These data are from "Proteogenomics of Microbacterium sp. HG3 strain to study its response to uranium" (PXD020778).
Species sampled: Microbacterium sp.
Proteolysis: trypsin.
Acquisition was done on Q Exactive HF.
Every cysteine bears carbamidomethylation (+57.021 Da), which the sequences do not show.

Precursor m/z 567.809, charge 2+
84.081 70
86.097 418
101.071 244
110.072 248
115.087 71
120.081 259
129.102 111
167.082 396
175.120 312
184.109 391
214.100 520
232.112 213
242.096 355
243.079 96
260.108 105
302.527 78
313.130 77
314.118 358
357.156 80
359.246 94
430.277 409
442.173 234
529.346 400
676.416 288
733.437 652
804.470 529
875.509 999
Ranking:
  QMAAGFVAALR	0.99
Modifications: none | Bond coverage: 8 of 10 | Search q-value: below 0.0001 | Precursor neutral mass: 1133.603 Da | Stretches of unproven order: Q1-M2, A9-L10
Peak labels: 86.097 imm. L/I; 101.071 a1; 120.081 imm. F; 175.120 y1; 232.112 a2; 242.096 b2-H2O; 243.079 b2-NH3; 260.108 b2; 313.130 b3-H2O; 314.118 b3-NH3; 359.246 y3; 430.277 y4; 442.173 b5-NH3; 529.346 y5; 676.416 y6; 733.437 y7; 804.470 y8; 875.509 y9